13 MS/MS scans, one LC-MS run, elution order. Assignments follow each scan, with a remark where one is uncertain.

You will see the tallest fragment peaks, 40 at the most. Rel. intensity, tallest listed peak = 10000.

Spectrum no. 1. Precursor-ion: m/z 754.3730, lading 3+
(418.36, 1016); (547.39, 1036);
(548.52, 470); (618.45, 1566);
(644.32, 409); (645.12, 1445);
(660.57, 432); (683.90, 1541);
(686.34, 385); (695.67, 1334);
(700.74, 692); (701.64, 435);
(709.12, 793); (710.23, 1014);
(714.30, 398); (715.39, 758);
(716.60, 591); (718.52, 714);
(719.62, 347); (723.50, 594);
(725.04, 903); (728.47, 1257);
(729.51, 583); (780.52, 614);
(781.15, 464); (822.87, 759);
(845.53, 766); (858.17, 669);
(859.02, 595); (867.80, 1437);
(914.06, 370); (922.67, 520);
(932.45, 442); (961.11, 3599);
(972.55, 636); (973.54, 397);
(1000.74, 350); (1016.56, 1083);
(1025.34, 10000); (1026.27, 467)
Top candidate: IVEGEC[+71.0371]GLTGKEEVQAEVGSR
Reliability: 0.85
Runners-up: nothing close
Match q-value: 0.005
Source protein: Polymeric immunoglobulin receptor (PIGR, A0A8V1ACV0)
Stretches of unproven order: I1-V2, E3-E5, G7-L8, G10-E13, V14-Q15, V18-G19, S20-R21
Fragment annotation: 1025.34 y19^2+, 618.45 y6, 683.90 y19^3+, 645.12 y12^2+, 867.80 y16^2+, 695.67 y13^2+, 728.47 y7-H2O, 547.39 y5, 418.36 y4, 709.12 b13^2+, 845.53 y8, 858.17 b16^2+, 780.52 y15^2+, 922.67 b17^2+, 548.52 y5 isotope, 1000.74 b19^2+

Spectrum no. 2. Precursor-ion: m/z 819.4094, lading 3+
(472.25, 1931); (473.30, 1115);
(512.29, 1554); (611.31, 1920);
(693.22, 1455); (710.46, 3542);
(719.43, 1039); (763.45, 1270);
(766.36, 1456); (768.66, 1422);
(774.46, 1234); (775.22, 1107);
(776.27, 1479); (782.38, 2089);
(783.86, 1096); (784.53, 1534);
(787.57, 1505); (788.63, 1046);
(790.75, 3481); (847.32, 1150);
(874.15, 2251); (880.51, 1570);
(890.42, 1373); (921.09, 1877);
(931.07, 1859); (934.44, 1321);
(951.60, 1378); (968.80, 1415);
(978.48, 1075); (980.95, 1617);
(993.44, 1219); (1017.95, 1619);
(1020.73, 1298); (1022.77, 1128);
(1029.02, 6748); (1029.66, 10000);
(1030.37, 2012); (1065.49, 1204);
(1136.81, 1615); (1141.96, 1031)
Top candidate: SPGSAPVTVIYNNNN[+0.9840]RPSDIPSR
Reliability: 0.25
Runners-up: SPGSAPVTVIYNN[+0.9840]NNRPSDIPSR (prob. 0.20); SPGSAPVTVIYNNN[+0.9840]NRPSDIPSR (prob. 0.20); SPGSAPVTVIYN[+0.9840]NNNRPSDIPSR (prob. 0.15)
These differ only in where the modification sits.
Source protein: Ig-like domain-containing protein (A0A8V0ZZH6)
Fragment annotation under the best match: 1029.02 y18^2+, 710.46 y19^3+, 790.75 y22^3+, 472.25 y4, 931.07 y16^2+, 980.95 y17^2+, 1136.81 y21^2+, 880.51 y15^2+, 693.22 y12^2+, 774.46 y13^2+, 993.44 b19^2+, 1141.96 b22^2+

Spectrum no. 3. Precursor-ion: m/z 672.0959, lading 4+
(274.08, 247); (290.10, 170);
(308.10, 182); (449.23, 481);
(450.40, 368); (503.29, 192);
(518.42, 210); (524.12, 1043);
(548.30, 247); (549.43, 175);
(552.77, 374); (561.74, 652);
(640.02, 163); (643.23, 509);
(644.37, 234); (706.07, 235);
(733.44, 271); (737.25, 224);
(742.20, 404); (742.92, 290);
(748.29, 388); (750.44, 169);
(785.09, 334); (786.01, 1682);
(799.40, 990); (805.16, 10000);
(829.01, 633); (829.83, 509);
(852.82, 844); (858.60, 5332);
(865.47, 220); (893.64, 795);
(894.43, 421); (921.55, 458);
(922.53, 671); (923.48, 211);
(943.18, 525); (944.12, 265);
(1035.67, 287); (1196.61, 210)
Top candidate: IC[+57.0215]GLQTKVESPQGLRDDTALNN[+0.9840]VR
Reliability: 0.55
Runners-up: IC[+57.0215]GLQTKVESPQGLRDDTALN[+0.9840]NVR (prob. 0.40)
These differ only in where the modification sits.
Source protein: Vitelline membrane outer layer protein 1 (VMO1, P41366)
Fragment annotation under the best match: 805.16 y22^3+ or b22^3+, 858.60 y23^3+, 524.12 y14^3+, 893.64 y16^2+, 829.01 y15^2+, 943.18 y17^2+, 1035.67 b19^2+, 1196.61 b11-NH3, 503.29 y4

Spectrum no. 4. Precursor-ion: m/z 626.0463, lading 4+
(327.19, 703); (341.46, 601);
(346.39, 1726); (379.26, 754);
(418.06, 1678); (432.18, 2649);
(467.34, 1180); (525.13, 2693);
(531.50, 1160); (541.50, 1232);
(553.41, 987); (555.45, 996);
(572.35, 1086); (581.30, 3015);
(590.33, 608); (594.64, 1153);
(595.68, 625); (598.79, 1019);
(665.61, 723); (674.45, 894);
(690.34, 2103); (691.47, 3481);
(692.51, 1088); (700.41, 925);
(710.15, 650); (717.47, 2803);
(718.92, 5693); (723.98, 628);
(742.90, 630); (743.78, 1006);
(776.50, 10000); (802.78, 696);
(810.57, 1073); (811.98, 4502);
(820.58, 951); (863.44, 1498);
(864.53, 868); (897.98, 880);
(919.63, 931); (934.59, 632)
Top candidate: QFC[+57.0215]HSGYAN[+0.9840]GFALKVEPSQFGR
Reliability: 0.50
Runners-up: QFC[+57.0215]HSGYANGFALKVEPSQ[+0.9840]FGR (prob. 0.20)
These differ only in where the modification sits.
Fragment annotation under the best match: 691.47 y6, 581.30 y10^2+, 717.47 b6, 690.34 y12^2+, 346.39 y6^2+, 863.44 b7-NH3, 541.50 y15^3+, 692.51 y6 isotope, 555.45 b4-H2O or b15-H2O^3+, 820.58 y7, 919.63 y8, 700.41 b6-NH3, 674.45 y6-NH3, 864.53 b7-NH3 isotope, 379.26 y3, 934.59 b8-NH3, 742.90 y20^3+

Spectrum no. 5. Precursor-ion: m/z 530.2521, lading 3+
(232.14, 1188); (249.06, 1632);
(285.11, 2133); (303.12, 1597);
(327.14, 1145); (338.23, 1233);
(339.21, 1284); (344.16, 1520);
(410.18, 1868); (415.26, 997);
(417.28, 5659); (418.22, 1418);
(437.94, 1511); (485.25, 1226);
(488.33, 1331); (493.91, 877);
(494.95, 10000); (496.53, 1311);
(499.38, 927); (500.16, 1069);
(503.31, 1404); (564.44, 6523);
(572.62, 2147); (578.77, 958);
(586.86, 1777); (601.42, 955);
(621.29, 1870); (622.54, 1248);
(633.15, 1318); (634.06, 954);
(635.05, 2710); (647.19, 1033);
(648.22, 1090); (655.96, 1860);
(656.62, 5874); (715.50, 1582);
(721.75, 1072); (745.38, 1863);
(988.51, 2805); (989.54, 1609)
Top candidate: YIDTEVENAINGVK, carrying an aluminium ion in place of three protons (+23.958 Da) at an undetermined site
Reliability: 0.90
Runners-up: nothing close
Fragment annotation: 494.95 b8^2+, 656.62 y12^2+, 417.28 y4, 988.51 b8, 635.05 b11-H2O^2+, 586.86 b10^2+, 989.54 b8 isotope, 303.12 y3, 715.50 y7, 437.94 b7^2+, 418.22 y4 isotope, 601.42 y6

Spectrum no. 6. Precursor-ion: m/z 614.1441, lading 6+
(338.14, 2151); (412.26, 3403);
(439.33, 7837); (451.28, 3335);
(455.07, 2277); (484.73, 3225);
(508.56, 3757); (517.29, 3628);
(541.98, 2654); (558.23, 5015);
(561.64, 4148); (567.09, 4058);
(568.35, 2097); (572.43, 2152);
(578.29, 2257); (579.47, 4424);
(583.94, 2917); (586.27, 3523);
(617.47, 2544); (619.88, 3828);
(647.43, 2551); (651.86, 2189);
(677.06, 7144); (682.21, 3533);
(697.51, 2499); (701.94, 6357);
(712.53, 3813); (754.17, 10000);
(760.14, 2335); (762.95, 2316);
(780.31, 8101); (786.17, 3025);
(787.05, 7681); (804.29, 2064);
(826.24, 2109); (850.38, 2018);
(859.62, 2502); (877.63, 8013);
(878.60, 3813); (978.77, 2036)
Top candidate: unassigned

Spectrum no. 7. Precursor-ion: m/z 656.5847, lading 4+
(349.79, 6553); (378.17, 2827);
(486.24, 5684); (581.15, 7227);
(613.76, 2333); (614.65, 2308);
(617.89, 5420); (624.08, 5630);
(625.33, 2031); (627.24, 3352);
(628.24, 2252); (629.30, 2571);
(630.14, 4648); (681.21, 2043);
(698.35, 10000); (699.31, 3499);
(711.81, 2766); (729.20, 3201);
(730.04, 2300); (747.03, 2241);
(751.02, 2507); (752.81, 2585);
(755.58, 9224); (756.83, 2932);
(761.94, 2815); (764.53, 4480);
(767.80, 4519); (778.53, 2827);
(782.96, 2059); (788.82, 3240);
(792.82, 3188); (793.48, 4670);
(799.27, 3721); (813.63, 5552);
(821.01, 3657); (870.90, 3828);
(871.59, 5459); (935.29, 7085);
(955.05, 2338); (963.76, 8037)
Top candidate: N[+0.9840]LIYITC[+57.0215]HLKVTPADQGPDPQNK
Reliability: 0.80
Runners-up: nothing close
Fragment annotation: 698.35 y6, 963.76 b17^2+, 581.15 b15^3+, 935.29 b16^2+, 349.79 y6^2+, 486.24 y4, 813.63 b14^2+, 870.90 b15^2+, 799.27 y21^3+, 699.31 y6 isotope, 729.20 b12^2+, 378.17 y7^2+, 629.30 b10^2+, 625.33 y12-H2O^2+

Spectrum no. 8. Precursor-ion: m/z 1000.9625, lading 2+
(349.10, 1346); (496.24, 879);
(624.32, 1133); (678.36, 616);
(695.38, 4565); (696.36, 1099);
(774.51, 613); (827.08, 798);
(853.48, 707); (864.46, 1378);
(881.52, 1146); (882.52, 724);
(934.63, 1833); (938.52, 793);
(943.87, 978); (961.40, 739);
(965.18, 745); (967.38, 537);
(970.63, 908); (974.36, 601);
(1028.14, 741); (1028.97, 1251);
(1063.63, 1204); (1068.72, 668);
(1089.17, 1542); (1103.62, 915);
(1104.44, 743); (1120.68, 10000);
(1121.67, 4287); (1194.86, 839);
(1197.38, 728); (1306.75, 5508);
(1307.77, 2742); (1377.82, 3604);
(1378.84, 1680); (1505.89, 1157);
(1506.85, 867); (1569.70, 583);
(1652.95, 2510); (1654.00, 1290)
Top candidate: [+57.0215]-YQFQAWGEC[+57.0215]DLNTALK
Reliability: 0.65
Runners-up: nothing close
Fragment annotation: 1120.68 y10, 1306.75 y11, 695.38 b5, 1121.67 y10 isotope, 1377.82 y12, 1307.77 y11 isotope, 1652.95 y14, 934.63 y8, 1378.84 y12 isotope, 864.46 b6-NH3, 349.10 b2, 1654.00 y14 isotope, 1063.63 y9, 1505.89 y13, 881.52 b6, 624.32 b4, 696.36 b5 isotope, 1103.62 y10-NH3, 496.24 b3, 1506.85 y13 isotope, 827.08 y14^2+, 938.52 b7, 1104.44 y10-NH3 isotope, 882.52 b6 isotope, 853.48 a6, 678.36 b5-NH3, 774.51 y7, 1569.70 b12

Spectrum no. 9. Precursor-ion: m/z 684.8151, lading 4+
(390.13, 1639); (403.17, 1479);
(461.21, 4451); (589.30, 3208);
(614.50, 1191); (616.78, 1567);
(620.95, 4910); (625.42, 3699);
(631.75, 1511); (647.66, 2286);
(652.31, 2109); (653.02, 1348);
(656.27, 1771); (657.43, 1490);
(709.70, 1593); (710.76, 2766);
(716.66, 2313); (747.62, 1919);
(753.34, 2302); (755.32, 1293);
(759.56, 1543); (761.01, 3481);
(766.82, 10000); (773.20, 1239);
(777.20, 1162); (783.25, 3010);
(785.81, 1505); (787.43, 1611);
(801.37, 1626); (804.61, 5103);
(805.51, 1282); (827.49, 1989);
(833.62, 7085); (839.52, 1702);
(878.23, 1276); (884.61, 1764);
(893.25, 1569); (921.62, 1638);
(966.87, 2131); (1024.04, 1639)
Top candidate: GYSLGN[+0.9840]WVC[+57.0215]AAKFESNFNTQATNR
Reliability: 0.65
Runners-up: GYSLGNWVC[+57.0215]AAKFESN[+0.9840]FNTQATNR (prob. 0.05); GYSLGNWVC[+57.0215]AAKFESNFN[+0.9840]TQATNR (prob. 0.05)
These differ only in where the modification sits.
Fragment annotation under the best match: 804.61 y7, 461.21 y4, 589.30 y5, 966.87 b17^2+, 827.49 b15-H2O^2+, 884.61 b16-H2O^2+, 839.52 y22^3+, 390.13 y3, 1024.04 b18^2+, 787.43 y7-NH3, 893.25 b16^2+, 403.17 b4-H2O or y7^2+, 805.51 y7 isotope, 878.23 b8

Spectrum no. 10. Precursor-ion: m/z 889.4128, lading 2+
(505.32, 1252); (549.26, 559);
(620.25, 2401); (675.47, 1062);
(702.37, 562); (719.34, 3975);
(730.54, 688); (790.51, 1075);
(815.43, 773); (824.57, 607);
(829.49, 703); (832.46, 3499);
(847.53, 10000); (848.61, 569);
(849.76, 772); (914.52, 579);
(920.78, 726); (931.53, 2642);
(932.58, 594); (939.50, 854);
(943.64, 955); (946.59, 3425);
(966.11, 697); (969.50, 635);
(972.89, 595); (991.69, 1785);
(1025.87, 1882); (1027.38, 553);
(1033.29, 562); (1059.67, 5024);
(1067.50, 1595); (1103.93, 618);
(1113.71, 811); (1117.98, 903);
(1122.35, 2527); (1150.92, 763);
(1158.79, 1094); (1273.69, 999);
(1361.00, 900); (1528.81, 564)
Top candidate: [+57.0215]-C[+57.0215]SDEAVLVGDGLSWGR
Reliability: 0.30
Runners-up: C[+57.0215]SD[+57.0215]EAVLVGDGLSWGR (prob. 0.20); C[+57.0215]SDE[+57.0215]AVLVGDGLSWGR (prob. 0.20)
These differ only in where the modification sits.
Fragment annotation under the best match: 847.53 y8, 1059.67 y10, 719.34 b6, 832.46 b7, 946.59 y9, 931.53 b8, 620.25 b5, 505.32 y4, 1158.79 y11, 790.51 y7, 675.47 y6, 1273.69 b12, 815.43 b7-NH3, 829.49 y8-H2O, 932.58 b8 isotope, 914.52 b8-NH3, 848.61 y8 isotope, 1528.81 b14-H2O, 702.37 b6-NH3, 549.26 b4

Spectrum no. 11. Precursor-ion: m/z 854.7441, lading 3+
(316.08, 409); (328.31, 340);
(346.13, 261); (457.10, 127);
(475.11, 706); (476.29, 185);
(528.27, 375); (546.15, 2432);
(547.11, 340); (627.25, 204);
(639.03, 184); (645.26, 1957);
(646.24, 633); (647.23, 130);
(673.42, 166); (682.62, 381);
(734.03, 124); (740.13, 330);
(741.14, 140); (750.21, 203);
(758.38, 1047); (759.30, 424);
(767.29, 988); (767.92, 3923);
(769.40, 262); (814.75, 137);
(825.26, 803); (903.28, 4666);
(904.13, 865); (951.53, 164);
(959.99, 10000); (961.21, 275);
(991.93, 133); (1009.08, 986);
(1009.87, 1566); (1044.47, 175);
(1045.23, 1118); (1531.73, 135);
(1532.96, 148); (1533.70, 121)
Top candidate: C[+39.9949]SDEAVLVGDGLSWGRFGPWSKR
Reliability: 0.40
Runners-up: nothing close
Fragment annotation: 959.99 y17^2+, 903.28 y16^2+, 546.15 b5, 645.26 b6, 758.38 b7, 767.29 y13^2+, 1009.08 y18^2+, 825.26 y14^2+, 475.11 b4, 646.24 b6 isotope, 759.30 b7 isotope, 682.62 y11^2+, 528.27 b5-H2O, 547.11 b5 isotope, 346.13 b3, 627.25 b6-H2O, 476.29 b4 isotope, 673.42 y5

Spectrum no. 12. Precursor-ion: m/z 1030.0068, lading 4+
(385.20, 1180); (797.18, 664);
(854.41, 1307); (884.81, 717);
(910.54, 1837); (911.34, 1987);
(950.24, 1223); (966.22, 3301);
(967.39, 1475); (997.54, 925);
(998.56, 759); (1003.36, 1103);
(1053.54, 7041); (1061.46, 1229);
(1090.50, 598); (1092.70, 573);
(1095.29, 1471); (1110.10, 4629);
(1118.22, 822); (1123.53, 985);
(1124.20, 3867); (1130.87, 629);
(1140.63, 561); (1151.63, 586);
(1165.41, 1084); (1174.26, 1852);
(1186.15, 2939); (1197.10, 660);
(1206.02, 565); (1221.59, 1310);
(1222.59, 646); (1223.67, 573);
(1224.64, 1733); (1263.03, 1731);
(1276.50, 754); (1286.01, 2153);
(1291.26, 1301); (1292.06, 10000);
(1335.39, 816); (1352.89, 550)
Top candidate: LMSDDWSTERPFTGFQLGDILN[+0.9840]IQAEVSTENHVPLR
Reliability: 0.75
Runners-up: LMSDDWSTERPFTGFQLGDILNIQ[+0.9840]AEVSTENHVPLR (prob. 0.05); LMSDDWSTERPFTGFQLGDILNIQAEVSTEN[+0.9840]HVPLR (prob. 0.05)
These differ only in where the modification sits.
Source protein: Zona pellucida sperm-binding protein 3 (ZP3, P79762)
Fragment annotation under the best match: 1292.06 y34^3+, 1053.54 y19^2+, 1110.10 y20^2+, 1124.20 y30^3+, 966.22 y26^3+, 1186.15 y31^3+, 911.34 y16^2+, 1174.26 y21^2+, 1224.64 y32^3+, 1263.03 b22^2+ or y33^3+, 1095.29 y29^3+, 1221.59 b10, 854.41 y15^2+, 1061.46 y28^3+, 950.24 b16^2+, 385.20 y3, 1335.39 y35^3+, 1276.50 y23^2+, 884.81 y24^3+, 797.18 y14^2+, 1222.59 b10 isotope, 1151.63 y10, 1092.70 b19^2+

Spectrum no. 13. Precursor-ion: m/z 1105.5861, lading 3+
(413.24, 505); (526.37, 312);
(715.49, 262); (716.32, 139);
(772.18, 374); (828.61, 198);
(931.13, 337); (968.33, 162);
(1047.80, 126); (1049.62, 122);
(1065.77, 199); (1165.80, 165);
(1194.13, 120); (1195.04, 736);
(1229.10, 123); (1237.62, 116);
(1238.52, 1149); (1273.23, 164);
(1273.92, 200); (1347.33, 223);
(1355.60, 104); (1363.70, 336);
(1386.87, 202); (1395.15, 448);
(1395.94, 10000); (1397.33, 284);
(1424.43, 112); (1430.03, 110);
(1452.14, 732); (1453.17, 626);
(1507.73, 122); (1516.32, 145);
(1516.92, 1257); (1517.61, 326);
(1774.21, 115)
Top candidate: [+57.0215]-ILELPFASGDLSM[+15.9949]LVLLPDEVSDLERIEK
Reliability: 0.35
Runners-up: nothing close
Fragment annotation: 1452.14 y26^2+, 413.24 b3, 1395.15 y25^2+, 526.37 b4, 715.49 y12^2+

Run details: Derived from Gallus gallus. Recorded for this sample: strain: Lohmann Tradition laying hens; material: egg vitelline membrane; time: 0 days (freshly laid); treatment: none (freshly laid). Proteolysis was carried out with trypsin. The measurements were made on LTQ Orbitrap Velos. MS2 resolution: low (0.5 m/z tolerance).